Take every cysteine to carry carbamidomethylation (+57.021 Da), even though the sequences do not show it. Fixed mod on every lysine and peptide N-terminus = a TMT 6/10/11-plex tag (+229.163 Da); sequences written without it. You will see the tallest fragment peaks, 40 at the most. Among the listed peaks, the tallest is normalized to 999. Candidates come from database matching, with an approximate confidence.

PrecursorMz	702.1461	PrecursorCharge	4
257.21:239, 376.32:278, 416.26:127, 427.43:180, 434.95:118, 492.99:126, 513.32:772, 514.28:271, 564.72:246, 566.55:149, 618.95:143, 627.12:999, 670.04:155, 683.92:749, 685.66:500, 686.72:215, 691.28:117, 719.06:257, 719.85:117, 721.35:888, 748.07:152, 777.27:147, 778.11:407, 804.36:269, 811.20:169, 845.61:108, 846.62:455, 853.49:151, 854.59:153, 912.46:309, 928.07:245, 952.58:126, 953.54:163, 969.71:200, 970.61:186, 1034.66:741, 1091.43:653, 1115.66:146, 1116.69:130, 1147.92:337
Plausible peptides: {"ADAPIVGVYHLAGLTDDELIHK": "firm"}
Modifications: only the fixed ones
Monoisotopic mass: 2804.5478 Da
Precursor error: +2.7 ppm
Bonds covered: 12 of 21
Source protein: 6-deoxyerythronolide-B synthase EryA1 (PAPYR_2110, A0ABQ8UUU9)
Protein positions: 4493-4514
Protein's organism: Paratrimastix pyriformis
Observed mass: 2804.555 Da
Order not fixed by the main ion series: A1-D2, A3-G7, L11-A12, G13-L14, E18-I20
Peaks accounted for:
- 376.32: y1
- 513.32: y2
- 257.21: y2^2
- 434.95: y5^2
- 685.66: y10^2
- 777.27: y12^2
- 618.95: y14^3
- 416.26: b2
- 853.49: b7
- 427.43: b7^2
- 952.58: b8
- 1115.66: b9
- 627.12: b10^2
- 719.06: b12^2
- 804.36: b14^2
- 854.59: b15^2
- 912.46: b16^2
- 969.71: b17^2
- 845.61: b15-H2O^2
- 721.35: y11^2 or y4-H2O
- 514.28: y2 13C
- 1116.69: b9 13C

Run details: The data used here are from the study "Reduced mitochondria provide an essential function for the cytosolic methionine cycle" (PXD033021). Taxon: Paratrimastix pyriformis. The sample: material: cells; tmt channels: differential centrifugation subcellular fractions (LOPIT). Enzyme used for proteolysis: trypsin. Mass spectrometer Orbitrap Fusion, fragmentation CID. MS2 resolution: low (0.5 m/z tolerance).